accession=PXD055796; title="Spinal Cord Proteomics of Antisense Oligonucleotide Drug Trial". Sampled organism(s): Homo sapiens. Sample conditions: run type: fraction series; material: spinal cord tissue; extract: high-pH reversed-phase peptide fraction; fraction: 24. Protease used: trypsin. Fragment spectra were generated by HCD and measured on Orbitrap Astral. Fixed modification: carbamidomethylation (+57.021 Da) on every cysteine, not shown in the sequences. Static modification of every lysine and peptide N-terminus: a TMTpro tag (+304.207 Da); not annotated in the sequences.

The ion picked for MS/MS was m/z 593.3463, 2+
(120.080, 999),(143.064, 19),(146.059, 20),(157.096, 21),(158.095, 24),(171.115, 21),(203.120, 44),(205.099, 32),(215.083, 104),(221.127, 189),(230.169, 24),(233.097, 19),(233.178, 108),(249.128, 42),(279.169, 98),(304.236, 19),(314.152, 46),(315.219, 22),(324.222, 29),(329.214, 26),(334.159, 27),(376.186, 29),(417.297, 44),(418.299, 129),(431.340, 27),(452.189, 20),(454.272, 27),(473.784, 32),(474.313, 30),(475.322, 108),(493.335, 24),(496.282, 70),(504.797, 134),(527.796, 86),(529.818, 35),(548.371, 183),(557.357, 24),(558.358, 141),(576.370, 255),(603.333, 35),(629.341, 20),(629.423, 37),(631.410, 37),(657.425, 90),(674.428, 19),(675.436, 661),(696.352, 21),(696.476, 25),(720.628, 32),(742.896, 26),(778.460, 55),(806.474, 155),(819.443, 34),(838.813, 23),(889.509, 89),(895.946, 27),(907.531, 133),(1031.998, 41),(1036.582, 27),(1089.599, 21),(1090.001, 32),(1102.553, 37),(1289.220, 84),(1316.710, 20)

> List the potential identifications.
1) IGTVMTFL [secure]

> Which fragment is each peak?
imm(F) = 120.080; MT-28 internal = 205.099; MT-18 internal = 215.083; MT internal = 233.097; y2 = 279.169; b1 = 418.299; b2 = 475.322; a3 = 548.371; b3-18 = 558.358; b3 = 576.370; b4-18 = 657.425; b4 = 675.436; b5 = 806.474; b6-18 = 889.509; b6 = 907.531; b7-18 = 1036.582

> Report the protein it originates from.
D-dopachrome decarboxylase (DDT, P30046), residues 111 to 118.

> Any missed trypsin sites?
Missed cleavages: none.

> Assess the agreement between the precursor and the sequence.
Expected m/z 593.3473; deviation -1.6 ppm.

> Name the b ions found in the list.
b1, b2, b3, b4, b5 and b6.